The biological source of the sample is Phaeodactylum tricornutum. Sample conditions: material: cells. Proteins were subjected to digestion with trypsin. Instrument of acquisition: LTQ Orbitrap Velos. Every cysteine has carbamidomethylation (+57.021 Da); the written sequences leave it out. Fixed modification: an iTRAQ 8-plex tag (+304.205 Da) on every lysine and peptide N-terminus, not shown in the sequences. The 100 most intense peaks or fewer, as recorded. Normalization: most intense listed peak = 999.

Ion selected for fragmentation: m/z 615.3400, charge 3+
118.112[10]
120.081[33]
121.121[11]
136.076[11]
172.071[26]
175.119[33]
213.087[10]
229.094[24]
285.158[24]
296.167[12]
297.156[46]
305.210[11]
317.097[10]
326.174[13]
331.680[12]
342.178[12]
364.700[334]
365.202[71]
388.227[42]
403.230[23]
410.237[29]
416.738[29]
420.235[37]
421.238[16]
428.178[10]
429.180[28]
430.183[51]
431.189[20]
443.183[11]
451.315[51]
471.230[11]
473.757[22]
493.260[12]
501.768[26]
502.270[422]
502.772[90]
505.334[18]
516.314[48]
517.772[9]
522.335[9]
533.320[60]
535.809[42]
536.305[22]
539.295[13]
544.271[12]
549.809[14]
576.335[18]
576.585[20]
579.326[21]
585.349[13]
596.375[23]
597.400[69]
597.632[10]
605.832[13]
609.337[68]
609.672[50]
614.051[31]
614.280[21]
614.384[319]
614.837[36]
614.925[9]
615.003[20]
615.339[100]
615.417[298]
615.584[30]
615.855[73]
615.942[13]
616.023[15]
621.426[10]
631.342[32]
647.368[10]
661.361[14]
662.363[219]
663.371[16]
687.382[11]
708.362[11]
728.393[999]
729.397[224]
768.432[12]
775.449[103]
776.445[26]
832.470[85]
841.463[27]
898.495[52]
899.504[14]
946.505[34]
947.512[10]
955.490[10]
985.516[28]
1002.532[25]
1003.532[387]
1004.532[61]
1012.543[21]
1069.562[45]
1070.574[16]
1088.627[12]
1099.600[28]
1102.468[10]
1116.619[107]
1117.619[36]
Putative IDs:
1. DIELGNGLPDIIDR (confidence 99%)
Modified residues: only the fixed ones
Calculated mass: 1842.9994 Da
Precursor error: -0.7 ppm
Bonds covered: 12 of 13
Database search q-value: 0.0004
Protein: Methyltransferase (PTTT1_LOCUS47753, A0A8J9X895)
Protein positions: 184-197
Neutral mass: 1842.998 Da
Peaks accounted for: 175.119 is y1 +R, 403.230 is y3 +ID, 516.314 is y4 +I, 631.342 is y5 +D, 728.393 is y6 +P, 364.700 is y6 2+, 898.495 is y8 +GL, 1012.543 is y9 +N, 1069.562 is y10 +G, 420.235 is b1 +D, 533.320 is b2 +I, 662.363 is b3 +E, 775.449 is b4 +L, 832.470 is b5 +G, 946.505 is b6 +N, 1003.532 is b7 +G, 1116.619 is b8 +L, 985.516 is b7-H2O, 1099.600 is b8-NH3, 505.334 is a2, 1088.627 is a8, 609.337 is p-H2O 3+, 615.339 is p 3+, 172.071 is internal GN, 213.087 is internal PD, 229.094 is internal GNG, 342.178 is internal LGNG, 305.210 is tag ion, 118.112 is tag reporter, 121.121 is tag reporter, 365.202 is y6 2+ isotope, 421.238 is b1 isotope, 609.672 is p-H2O 3+ isotope, 663.371 is b3 isotope, 729.397 is y6 isotope, 899.504 is y8 isotope, 947.512 is b6 isotope, 1004.532 is b7 isotope, 1070.574 is y10 isotope, 1117.619 is b8 isotope